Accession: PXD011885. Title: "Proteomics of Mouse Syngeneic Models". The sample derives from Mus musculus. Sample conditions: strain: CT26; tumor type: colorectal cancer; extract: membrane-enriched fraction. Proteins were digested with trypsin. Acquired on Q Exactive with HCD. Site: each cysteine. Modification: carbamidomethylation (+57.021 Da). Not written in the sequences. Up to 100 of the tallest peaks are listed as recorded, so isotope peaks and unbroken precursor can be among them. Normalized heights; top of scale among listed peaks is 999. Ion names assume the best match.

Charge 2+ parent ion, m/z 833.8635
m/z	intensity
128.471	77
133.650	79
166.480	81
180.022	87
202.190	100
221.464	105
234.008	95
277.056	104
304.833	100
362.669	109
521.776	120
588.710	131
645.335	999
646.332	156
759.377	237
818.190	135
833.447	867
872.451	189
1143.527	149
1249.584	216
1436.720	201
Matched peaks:
- y6, 645.335
- y7, 759.377
- y8, 872.451
- y10-H2O, 1143.527
Candidate peptides:
* MTGESECLNPSAQSR (60%)
Precursor neutral mass: 1665.712 Da